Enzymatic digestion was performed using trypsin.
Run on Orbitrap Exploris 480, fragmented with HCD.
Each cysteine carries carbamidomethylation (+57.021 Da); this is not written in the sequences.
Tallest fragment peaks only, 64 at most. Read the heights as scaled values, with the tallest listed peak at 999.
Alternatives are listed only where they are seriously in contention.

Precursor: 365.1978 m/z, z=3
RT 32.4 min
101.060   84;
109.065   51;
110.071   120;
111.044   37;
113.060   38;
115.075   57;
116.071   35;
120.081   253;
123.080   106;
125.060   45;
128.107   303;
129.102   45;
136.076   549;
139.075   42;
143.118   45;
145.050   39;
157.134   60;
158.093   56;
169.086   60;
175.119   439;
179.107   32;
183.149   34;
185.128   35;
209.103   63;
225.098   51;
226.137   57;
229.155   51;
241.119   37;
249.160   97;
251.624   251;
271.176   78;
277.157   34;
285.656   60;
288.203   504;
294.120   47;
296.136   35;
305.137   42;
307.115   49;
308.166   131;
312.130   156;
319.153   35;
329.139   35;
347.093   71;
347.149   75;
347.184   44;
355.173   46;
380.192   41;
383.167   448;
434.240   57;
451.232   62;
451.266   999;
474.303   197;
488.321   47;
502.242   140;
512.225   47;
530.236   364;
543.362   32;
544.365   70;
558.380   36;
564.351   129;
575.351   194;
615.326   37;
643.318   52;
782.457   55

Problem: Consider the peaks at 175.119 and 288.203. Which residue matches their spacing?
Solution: Gap 113.084: leucine or isoleucine (L/I), residue mass 113.084.

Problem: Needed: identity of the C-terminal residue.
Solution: Arginine (R)

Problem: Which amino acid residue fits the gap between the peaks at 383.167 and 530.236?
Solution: The gap comes to 147.069. The residue that fits is phenylalanine (F), residue mass 147.068.

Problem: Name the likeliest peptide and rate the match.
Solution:
#1 SSHAFIYLR, probability 0.99

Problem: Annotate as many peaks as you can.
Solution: 110.071 [imm H] | 120.081 [imm F] | 136.076 [imm Y] | 158.093 [y1-NH3] | 175.119 [y1] | 209.103 [HA internal] | 225.098 [SH internal] | 226.137 [y3(2+)] | 249.160 [IY-CO internal] | 271.176 [y2-NH3] | 277.157 [IY internal] | 288.203 [y2] | 294.120 [b3-H2O] | 296.136 [SHA internal] | 312.130 [b3] | 355.173 [a4] | 383.167 [b4] | 434.240 [y3-NH3] | 451.232 [b8-H2O(2+)] | 451.266 [y3] | 502.242 [a5] | 512.225 [b5-H2O] | 530.236 [b5] | 564.351 [y4] | 615.326 [a6] | 643.318 [b6] | 782.457 [y6]

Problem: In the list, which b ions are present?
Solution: b3, b4, b5 and b6.

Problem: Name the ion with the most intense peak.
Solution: Ion: y3. m/z: 451.266. Corresponds to the last 3 residues (YLR), charge 1+.